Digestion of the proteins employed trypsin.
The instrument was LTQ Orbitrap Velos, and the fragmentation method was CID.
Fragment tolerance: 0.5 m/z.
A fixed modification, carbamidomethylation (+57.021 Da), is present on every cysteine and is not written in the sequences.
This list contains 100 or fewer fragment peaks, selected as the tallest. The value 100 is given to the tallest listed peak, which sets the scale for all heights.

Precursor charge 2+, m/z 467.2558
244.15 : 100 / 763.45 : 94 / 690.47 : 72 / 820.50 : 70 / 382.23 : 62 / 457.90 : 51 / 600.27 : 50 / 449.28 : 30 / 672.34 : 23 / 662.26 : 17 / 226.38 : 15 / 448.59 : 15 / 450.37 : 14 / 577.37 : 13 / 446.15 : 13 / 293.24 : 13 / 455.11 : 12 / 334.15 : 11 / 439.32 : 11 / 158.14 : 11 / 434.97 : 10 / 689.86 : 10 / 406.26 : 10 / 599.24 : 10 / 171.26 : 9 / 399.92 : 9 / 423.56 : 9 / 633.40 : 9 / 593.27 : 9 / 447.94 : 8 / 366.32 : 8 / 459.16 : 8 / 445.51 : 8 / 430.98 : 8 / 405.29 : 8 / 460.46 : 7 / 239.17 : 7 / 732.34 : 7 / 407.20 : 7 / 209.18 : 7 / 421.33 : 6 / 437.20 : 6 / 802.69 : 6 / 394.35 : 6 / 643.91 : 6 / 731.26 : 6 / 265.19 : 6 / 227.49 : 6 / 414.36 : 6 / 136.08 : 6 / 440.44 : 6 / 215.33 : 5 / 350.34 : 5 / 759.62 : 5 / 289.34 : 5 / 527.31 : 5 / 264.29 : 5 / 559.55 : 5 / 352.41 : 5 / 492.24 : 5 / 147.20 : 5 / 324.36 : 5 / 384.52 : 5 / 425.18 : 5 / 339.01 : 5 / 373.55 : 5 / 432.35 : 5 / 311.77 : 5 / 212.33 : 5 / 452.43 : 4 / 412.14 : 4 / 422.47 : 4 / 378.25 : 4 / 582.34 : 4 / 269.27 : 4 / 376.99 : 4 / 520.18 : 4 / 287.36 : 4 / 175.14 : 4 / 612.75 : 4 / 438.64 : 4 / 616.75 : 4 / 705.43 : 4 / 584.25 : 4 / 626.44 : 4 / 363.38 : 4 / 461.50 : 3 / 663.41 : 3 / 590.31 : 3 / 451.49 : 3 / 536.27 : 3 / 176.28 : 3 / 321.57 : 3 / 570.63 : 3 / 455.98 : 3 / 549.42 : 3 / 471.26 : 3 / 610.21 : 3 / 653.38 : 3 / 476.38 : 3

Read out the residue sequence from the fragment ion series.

The precursor has m/z 467.2558 and charge 2+, which gives a neutral mass of 932.497 Da.

Reading from the C-terminal end, the y series starts at water plus a proton (19.018):
y1 147.20: +128.18 = K/Q
y2 244.15: +96.95 = P
y4 414.36: +170.21 = a gap, perhaps A + V, or G + L/I
y5 471.26: +56.90 = G
y6 600.27: +129.01 = E
y7 763.45: +163.18 = Y
y8 820.50: +57.05 = G
From the final y ion to the full peptide (MH+): 113.00 = L/I

Take a proton (1.007) as the start and read the b series from the N-terminus:
b2 171.26: +170.25 = a gap, perhaps A + V, or G + L/I
b3 334.15: +162.89 = Y
b? 520.18: +186.03 = a gap, perhaps W, or A + D, or E + G, or S + V
b? 577.37: +57.19 = G
b? 690.47: +113.10 = L/I
From the last b ion to the whole peptide (MH+, less water): 225.02 = a gap, perhaps K/Q + P

Record: peptide LGYEGGIPK, matched; mass 932.497 Da, calculated. The mass differences alone cannot distinguish L from I or K from Q.

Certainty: 0.99
Labelled peaks:
- imm(Y), 136.08
- y1, 147.20
- b2, 171.26
- y2, 244.15
- b3, 334.15
- y7^2+, 382.23
- y4, 414.36
- parent-18^2+, 457.90
- y5, 471.26
- b5, 520.18
- b6, 577.37
- y6-18, 582.34
- y6, 600.27
- b7-18, 672.34
- b7, 690.47
- y7, 763.45
- y8, 820.50